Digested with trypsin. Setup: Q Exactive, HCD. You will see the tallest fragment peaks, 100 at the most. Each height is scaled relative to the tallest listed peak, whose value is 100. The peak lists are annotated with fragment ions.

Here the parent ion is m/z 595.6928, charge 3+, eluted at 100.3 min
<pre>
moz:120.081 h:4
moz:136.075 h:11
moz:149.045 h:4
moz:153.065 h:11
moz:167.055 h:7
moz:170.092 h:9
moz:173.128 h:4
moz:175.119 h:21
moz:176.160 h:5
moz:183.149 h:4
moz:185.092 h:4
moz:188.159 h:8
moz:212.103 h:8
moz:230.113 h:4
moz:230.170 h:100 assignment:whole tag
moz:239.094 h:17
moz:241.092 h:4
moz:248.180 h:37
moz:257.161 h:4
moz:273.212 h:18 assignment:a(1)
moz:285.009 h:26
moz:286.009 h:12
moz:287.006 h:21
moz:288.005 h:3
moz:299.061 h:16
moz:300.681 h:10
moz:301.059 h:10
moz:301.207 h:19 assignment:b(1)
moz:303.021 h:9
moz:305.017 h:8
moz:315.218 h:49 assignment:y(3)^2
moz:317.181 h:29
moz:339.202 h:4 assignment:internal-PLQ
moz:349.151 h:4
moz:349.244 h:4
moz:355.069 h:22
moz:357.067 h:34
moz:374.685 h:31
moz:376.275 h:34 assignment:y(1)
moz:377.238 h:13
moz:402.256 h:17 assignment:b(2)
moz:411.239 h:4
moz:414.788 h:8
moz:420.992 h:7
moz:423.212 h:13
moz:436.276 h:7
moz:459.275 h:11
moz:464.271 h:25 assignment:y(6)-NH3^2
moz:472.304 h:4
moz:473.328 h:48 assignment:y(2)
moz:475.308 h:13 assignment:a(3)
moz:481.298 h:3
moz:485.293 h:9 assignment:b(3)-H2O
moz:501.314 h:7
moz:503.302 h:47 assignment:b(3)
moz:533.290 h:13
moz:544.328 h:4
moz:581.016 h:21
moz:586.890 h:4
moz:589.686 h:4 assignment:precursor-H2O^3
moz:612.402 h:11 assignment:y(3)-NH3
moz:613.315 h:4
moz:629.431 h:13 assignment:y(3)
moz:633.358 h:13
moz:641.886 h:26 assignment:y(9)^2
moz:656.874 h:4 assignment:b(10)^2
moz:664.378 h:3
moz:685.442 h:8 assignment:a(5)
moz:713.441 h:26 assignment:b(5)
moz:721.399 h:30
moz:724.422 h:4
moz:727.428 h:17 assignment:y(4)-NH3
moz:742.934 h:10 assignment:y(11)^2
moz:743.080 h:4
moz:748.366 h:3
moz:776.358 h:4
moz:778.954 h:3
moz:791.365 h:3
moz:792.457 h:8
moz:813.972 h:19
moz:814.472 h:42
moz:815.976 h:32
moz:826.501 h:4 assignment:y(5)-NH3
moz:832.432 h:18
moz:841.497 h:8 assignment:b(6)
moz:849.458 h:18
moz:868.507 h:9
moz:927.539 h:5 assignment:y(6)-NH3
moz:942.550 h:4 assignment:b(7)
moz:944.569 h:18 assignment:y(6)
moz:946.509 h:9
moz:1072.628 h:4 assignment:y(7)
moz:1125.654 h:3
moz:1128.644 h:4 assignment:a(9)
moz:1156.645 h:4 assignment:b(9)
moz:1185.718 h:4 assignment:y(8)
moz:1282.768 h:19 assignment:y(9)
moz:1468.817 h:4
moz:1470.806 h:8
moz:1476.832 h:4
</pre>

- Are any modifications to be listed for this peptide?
  Yes. What should be reported: a TMT 6/10/11-plex tag on the N-terminus and a TMT 6/10/11-plex tag on K12.

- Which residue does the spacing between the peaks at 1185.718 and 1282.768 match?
  The two peaks differ by 97.050; this matches proline (P), residue mass 97.053.

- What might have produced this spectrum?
  1. [TMT6plex]-ATTPLQTVDRPK[TMT6plex] (almost certain, 99%)

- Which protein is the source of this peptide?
  Isoform 6 of Sorbin and SH3 domain-containing protein 2 (SORBS2, O94875-6), residues 3 to 14; it is shared, with other genes numbering 1.